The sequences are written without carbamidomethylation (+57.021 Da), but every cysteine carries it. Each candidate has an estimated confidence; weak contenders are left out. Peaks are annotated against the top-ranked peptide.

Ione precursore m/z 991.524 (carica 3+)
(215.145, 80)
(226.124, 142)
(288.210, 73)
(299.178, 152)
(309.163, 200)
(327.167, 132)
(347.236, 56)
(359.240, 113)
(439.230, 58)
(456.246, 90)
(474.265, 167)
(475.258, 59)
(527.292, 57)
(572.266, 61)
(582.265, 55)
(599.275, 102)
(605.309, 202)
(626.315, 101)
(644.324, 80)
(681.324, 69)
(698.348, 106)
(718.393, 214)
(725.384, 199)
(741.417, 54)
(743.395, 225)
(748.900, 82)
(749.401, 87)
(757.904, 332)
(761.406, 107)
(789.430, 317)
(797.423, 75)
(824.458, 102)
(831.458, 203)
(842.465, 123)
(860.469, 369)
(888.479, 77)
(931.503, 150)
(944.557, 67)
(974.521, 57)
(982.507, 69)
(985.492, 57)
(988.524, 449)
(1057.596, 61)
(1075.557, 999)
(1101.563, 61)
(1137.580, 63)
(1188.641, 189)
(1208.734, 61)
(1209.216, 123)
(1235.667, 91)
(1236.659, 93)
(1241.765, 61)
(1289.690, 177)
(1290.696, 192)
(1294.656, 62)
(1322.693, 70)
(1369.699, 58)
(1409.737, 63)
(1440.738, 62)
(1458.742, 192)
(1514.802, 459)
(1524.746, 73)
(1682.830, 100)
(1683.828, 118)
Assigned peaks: y3+ 359.240; y4+ 474.265; y5+ 605.309; y6+ 718.393; y7+ 789.430; y9+ 931.503; y10+ 988.524; y11+ 1075.557; y12+ 1188.641; y13+ 1289.690; y15+ 1514.802; y15++ 757.904; b8+ 761.406; b9+ 860.469; b11+ 974.521; b16+ 1458.742; y15-H2O++ 748.900; b5-H2O+ 456.246; b7-H2O+ 644.324; b8-H2O+ 743.395; b9-H2O+ 842.465; b15-H2O+ 1369.699; b16-H2O+ 1440.738; int. PQT 327.167; y15-H2O++ iso1 749.401; y13+ iso1 1290.696
Shortlist:
1) TLTSASTVVGGLDANAPQTISGAAALMDALR [fairly high]
Mods: none
Backbone bonds with an ion: 14 of 30
Precursor neutral mass: 2971.550 Da
Stretches of unproven order: T1-V8, L12-A16, P17-Q18, A29-R31

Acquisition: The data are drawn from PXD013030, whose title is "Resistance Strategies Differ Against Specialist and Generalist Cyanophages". The sample: organism: Synechococcus; treatment: cyanophage infection. Protein cleavage by trypsin. MS2 spectra: HCD, acquired on Q Exactive.